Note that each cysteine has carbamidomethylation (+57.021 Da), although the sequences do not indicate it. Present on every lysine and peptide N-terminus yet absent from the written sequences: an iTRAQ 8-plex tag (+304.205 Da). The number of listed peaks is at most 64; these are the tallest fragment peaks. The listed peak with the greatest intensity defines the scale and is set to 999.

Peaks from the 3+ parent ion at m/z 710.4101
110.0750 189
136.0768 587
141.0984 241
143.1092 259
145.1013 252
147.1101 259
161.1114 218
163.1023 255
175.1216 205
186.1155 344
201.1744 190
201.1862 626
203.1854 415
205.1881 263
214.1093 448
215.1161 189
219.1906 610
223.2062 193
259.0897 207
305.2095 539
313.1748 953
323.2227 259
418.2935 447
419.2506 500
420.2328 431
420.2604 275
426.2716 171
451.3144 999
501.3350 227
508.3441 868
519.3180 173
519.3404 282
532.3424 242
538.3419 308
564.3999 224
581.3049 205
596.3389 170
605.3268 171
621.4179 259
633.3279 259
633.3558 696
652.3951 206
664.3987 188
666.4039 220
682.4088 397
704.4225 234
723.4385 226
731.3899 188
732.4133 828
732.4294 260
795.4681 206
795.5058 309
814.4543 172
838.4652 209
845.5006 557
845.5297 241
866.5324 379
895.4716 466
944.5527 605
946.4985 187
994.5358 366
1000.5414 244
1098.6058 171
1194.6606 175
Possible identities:
#1 DVNVLVVGSTGYIGK (99%)
PTMs: only the fixed ones | Theoretical neutral mass: 2128.2353 Da | Precursor mass error: -12.6 ppm | Bonds covered: 9 of 14 | Protein match: Divinyl chlorophyllide a 8-vinyl-reductase, chloroplastic (Ahy_A10g047590, A0A445B319) | Species: Arachis hypogaea | Precursor neutral mass: 2128.208 Da | Order not shown by the fragments: V7-Y12
Marked peaks:
110.0750 189 n/a
136.0768 587 immonium Y
141.0984 241 n/a
143.1092 259 n/a
145.1013 252 n/a
147.1101 259 n/a
161.1114 218 n/a
163.1023 255 n/a
175.1216 205 n/a
186.1155 344 n/a
201.1744 190 n/a
201.1862 626 n/a
203.1854 415 n/a
205.1881 263 n/a
214.1093 448 n/a
215.1161 189 n/a
219.1906 610 n/a
223.2062 193 n/a
259.0897 207 n/a
305.2095 539 intact tag
313.1748 953 n/a
323.2227 259 n/a
418.2935 447 n/a
419.2506 500 n/a
420.2328 431 b1
420.2604 275 n/a
426.2716 171 internal VNVL
451.3144 999 y1
501.3350 227 n/a
508.3441 868 y2
519.3180 173 b2
519.3404 282 n/a
532.3424 242 n/a
538.3419 308 n/a
564.3999 224 n/a
581.3049 205 n/a
596.3389 170 n/a
605.3268 171 n/a
621.4179 259 y3
633.3279 259 n/a
633.3558 696 b3
652.3951 206 n/a
664.3987 188 n/a
666.4039 220 n/a
682.4088 397 n/a
704.4225 234 precursor-18^3
723.4385 226 n/a
731.3899 188 n/a
732.4133 828 b4
732.4294 260 n/a
795.4681 206 n/a
795.5058 309 n/a
814.4543 172 n/a
838.4652 209 n/a
845.5006 557 b5
845.5297 241 n/a
866.5324 379 n/a
895.4716 466 n/a
944.5527 605 b6
946.4985 187 n/a
994.5358 366 n/a
1000.5414 244 n/a
1098.6058 171 n/a
1194.6606 175 n/a

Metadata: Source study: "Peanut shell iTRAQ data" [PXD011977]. This one is from Arachis hypogaea. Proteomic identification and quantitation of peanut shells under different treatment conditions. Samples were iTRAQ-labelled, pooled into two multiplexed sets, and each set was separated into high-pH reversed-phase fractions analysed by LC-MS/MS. Sample details: run type: fraction series; material: shell; extract: high-pH reversed-phase peptide fraction; itraq channels: mixed treatment conditions. The enzyme used for digestion was trypsin. The instrument used was TripleTOF 5600.